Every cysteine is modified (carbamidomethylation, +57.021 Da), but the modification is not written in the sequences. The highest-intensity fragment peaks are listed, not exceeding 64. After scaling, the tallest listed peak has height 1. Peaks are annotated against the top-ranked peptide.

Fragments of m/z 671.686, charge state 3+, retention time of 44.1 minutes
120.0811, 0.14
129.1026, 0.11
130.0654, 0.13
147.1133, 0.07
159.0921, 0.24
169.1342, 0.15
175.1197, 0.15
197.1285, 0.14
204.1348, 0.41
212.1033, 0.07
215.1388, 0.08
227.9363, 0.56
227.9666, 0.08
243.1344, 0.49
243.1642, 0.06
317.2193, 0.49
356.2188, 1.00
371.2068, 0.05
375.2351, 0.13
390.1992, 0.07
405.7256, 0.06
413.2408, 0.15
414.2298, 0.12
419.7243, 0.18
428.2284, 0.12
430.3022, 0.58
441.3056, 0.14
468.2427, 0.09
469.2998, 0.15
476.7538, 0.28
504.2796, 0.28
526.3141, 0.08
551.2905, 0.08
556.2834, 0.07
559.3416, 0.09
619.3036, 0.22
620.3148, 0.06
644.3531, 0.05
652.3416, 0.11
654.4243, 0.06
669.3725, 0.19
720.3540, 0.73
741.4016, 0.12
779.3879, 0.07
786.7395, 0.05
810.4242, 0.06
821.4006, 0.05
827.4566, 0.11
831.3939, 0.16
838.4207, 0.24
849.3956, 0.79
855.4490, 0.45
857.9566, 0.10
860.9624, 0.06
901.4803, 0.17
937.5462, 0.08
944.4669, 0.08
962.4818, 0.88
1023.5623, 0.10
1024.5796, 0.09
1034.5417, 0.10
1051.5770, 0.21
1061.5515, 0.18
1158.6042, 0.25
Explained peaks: 159.0921 (immonium W); 169.1342 (internal-PV-CO); 175.1197 (y1); 197.1285 (internal-PV); 212.1033 (b2); 215.1388 (internal-LE-CO); 243.1344 (internal-LE); 375.2351 (y3); 428.2284 (b7²⁺); 468.2427 (b8-NH3²⁺); 476.7538 (b8²⁺); 504.2796 (y4); 556.2834 (b5); 619.3036 (y5); 652.3416 (b6-NH3); 669.3725 (b6); 720.3540 (y6); 741.4016 (internal-PSTRLW); 827.4566 (a7); 831.3939 (y7-H2O); 838.4207 (b7-NH3); 849.3956 (y7); 855.4490 (b7); 857.9566 (y14²⁺); 901.4803 (y15²⁺); 944.4669 (y8-H2O); 962.4818 (y8); 1034.5417 (b9-NH3); 1051.5770 (b9); 1061.5515 (y9); 1158.6042 (y10)
Proposed sequence: NPSTRLWPVLETDEVTR, probability 99%
Mods: none
Molecular formula: C88H141N25O29
Backbone bonds with an ion: 13 of 16
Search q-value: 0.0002

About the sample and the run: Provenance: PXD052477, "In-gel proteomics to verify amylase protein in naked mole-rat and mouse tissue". The study's record names Mus musculus and Heterocephalus glaber. The sample was digested using trypsin. MS2 spectra: HCD, acquired on Orbitrap Exploris 480.